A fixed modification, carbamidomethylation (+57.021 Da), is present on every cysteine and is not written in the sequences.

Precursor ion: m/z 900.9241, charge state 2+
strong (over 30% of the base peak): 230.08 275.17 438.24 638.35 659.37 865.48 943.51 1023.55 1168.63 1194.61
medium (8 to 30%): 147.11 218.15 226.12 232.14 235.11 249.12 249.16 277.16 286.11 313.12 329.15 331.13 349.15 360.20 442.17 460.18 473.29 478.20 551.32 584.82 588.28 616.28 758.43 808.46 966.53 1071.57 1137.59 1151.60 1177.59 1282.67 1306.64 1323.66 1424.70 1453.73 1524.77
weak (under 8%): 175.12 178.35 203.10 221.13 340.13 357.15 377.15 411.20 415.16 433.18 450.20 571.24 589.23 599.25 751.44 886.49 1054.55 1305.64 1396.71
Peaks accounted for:
* 147.11 = y1
* 218.15 = y2
* 221.13 = FT-CO internal
* 230.08 = b3
* 249.12 = FT internal
* 249.16 = IY-CO internal
* 275.17 = y3
* 277.16 = IY internal
* 349.15 = a4
* 377.15 = b4
* 438.24 = y4
* 450.20 = a5
* 460.18 = b5-H2O
* 478.20 = b5
* 551.32 = y5
* 589.23 = b6-H2O
* 638.35 = y6
* 751.44 = y7
* 808.46 = y8
* 865.48 = y9
* 966.53 = y10
* 1023.55 = y11
* 1137.59 = y12
* 1177.59 = y13-NH3
* 1194.61 = y13
* 1305.64 = y14-H2O
* 1306.64 = y14-NH3
* 1323.66 = y14
* 1424.70 = y15
Potential peptides:
1) GGDFTEGNGTGGISIYGAK (99%)
Chemical formula: C77H117N21O29
Calculated mass: 1799.8326 Da
Measured neutral mass: 1799.834 Da
Order not shown by the fragments: G1-D3

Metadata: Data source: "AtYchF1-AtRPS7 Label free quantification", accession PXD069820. Organism(s): Arabidopsis thaliana. Sample conditions: material: whole seedlings; time: 11 days old. Digest: trypsin. The instrument was Orbitrap Fusion Lumos, and the fragmentation method was HCD.